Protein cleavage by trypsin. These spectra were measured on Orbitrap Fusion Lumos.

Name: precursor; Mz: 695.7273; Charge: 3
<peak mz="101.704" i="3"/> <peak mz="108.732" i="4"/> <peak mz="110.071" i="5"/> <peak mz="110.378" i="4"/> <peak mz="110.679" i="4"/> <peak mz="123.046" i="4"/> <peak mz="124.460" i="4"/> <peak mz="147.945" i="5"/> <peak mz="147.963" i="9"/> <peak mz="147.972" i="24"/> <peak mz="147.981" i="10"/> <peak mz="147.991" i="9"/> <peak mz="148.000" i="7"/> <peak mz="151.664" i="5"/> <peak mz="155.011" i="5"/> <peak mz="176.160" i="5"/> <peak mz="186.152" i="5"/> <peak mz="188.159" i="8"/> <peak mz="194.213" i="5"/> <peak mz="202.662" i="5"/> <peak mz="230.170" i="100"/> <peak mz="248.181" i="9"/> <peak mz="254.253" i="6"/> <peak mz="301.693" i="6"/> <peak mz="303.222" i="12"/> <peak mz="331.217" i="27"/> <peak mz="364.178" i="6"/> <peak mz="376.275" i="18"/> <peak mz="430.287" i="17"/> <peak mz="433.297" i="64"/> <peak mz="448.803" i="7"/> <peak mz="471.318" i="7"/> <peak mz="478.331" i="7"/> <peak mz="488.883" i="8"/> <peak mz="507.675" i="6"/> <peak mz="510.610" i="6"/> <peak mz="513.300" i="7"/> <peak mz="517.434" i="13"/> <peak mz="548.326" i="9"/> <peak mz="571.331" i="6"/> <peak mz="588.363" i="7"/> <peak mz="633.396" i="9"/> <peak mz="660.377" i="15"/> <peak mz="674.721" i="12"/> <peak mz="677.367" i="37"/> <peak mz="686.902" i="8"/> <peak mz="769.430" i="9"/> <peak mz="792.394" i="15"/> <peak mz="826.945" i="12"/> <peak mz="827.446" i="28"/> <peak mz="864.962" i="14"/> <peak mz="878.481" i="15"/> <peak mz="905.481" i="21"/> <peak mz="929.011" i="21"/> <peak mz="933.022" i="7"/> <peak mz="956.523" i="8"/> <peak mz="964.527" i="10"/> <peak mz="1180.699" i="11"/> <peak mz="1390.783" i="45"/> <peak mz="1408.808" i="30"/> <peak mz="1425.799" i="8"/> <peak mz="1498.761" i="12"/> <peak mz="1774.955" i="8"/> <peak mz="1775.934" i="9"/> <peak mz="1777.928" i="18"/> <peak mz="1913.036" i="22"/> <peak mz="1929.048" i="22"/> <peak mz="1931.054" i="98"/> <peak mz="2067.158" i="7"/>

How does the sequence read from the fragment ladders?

The precursor's neutral mass is 2084.160 Da, given m/z 695.7273 and charge 3+.

y fragments, read from the C-terminus, starting with one water and one proton (19.018):
y1 376.275: +357.257 = K(+229.16)
y2 433.297: +57.022 = G
y3 548.326: +115.029 = D
y4 677.367: +129.041 = E
y5 792.394: +115.027 = D
y6 905.481: +113.087 = L/I
y8 1425.799: +520.318 = a gap that could be K(+229.16) + Y
The gap from the last y ion to the whole peptide (MH+) is 659.37, which corresponds to a stretch that the mass alone does not identify

b series, read from the N-terminus, beginning at a proton (1.007):
b1 331.217: +330.210 = T with the terminal +229.16
b2 430.287: +99.070 = V
b4 660.377: +230.090 = a gap that could be E + T, or M + V
b6 1180.699: +520.322 = a gap that could be K(+229.16) + Y
b8 1408.808: +228.109 = a gap that could be D + L/I, or E + V, or M + P

What the steps support is (+229.16)-TV<230.090><520.322>LDEDGK(+229.16); they leave the rest open. I and L are not distinguished.

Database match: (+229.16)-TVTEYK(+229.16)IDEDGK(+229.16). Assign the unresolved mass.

TE accounts for the 230.090 gap (calc. 230.090).
YK(+229.16) accounts for the 520.322 gap (calc. 520.321).
Peptide mass: 2084.161 Da (calculated).

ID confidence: 0.99
Peak labels:
230.17: intact tag
303.22: a1
331.22: b1
376.28: y1
430.29: b2
433.30: y2
548.33: y3
660.38: b4
677.37: y4
769.43: b9(2+)
792.39: y5
826.95: b10(2+)
905.48: y6
1180.70: b6
1408.81: b8
1425.80: y8